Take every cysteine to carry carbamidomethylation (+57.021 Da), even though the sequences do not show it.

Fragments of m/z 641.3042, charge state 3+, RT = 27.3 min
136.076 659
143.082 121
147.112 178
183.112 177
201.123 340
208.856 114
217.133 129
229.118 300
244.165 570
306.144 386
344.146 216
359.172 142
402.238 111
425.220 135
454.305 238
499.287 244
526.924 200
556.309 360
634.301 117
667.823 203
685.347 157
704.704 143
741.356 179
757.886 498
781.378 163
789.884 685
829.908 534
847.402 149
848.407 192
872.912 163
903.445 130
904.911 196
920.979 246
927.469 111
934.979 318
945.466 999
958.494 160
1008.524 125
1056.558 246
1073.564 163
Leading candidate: IDDPFNM(ox)KPYEGPPGTK (confidence 0.99)
Elemental formula: C86H128N20O28S
Theoretical neutral mass: 1920.8928 Da
Mass error: -1.0 ppm
Explained intensity: 63%
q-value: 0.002
Protein: Uncharacterized protein (PMEA_00004039, A0AAU9WDZ7)
Protein positions: 70-86
Cleavage: one end was not made by the enzyme
Assigned peaks:
136.076 659 Y immonium
143.082 121 unknown
147.112 178 y1
183.112 177 unknown
201.123 340 a2
208.856 114 unknown
217.133 129 unknown
229.118 300 b2
244.165 570 unknown
306.144 386 unknown
344.146 216 b3
359.172 142 internal PFN
402.238 111 y4
425.220 135 unknown
454.305 238 unknown
499.287 244 y5
526.924 200 y14^3
556.309 360 y6
634.301 117 internal PFNM(ox)K
667.823 203 y12^2
685.347 157 y7
704.704 143 unknown
741.356 179 y13^2
757.886 498 y14-CH4SO^2
781.378 163 y14-NH3^2
789.884 685 y14^2
829.908 534 unknown
847.402 149 y15^2
848.407 192 y8
872.912 163 y16-CH4SO^2
903.445 130 unknown
904.911 196 y16^2
920.979 246 unknown
927.469 111 unknown
934.979 318 unknown
945.466 999 y9
958.494 160 unknown
1008.524 125 unknown
1056.558 246 unknown
1073.564 163 y10

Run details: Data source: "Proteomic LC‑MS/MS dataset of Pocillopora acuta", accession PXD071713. This one is from Pocillopora acuta. Experimental condition: material: whole larvae (pool of 10); time: stage 4 settler. The peptides result from digestion with trypsin. The instrument was Q Exactive HF, and the fragmentation method was HCD.